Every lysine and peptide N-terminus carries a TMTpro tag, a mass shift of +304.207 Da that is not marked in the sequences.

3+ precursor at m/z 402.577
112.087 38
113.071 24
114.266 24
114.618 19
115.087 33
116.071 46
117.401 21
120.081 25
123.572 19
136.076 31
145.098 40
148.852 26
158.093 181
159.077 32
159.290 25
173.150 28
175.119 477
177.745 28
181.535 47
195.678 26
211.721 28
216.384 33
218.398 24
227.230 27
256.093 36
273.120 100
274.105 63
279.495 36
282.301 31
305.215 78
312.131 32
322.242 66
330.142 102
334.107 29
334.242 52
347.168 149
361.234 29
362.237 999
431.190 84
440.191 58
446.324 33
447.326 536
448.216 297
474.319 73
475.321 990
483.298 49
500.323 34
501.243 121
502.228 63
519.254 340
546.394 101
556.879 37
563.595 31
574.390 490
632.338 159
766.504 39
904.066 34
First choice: GIVIATGDR, 99%
Modifications: only the fixed ones | Elemental formula: C46[13C]7H93N13[15N]2O16 | Share of listed intensity explained: 82% | Bonds covered: 7 of 8 | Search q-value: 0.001 | Precursor neutral mass: 1204.709 Da | Stretches of unproven order: G7-D8
Annotated peaks: imm R-17 at 112.087 | y1-17 at 158.093 | internal TG at 159.077 | y1 at 175.119 | internal TGD-18 at 256.093 | y2-17 at 273.120 | internal TGD at 274.105 | whole tag at 305.215 | y3-17 at 330.142 | a1 at 334.242 | y3 at 347.168 | b1 at 362.237 | y4-17 at 431.190 | a2 at 447.326 | y4 at 448.216 | b2 at 475.321 | y5-18 at 501.243 | y5-17 at 502.228 | y5 at 519.254 | a3 at 546.394 | b3 at 574.390 | y6 at 632.338

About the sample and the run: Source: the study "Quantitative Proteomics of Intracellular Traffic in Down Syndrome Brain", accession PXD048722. Taxonomy: Mus musculus. Sample details: strain: Ts65Dn x B6C3F1 offspring; material: cerebral cortex synaptic fraction; extract: Triton-insoluble synaptic fraction. Proteins were subjected to digestion with trypsin. The data come from Orbitrap Fusion.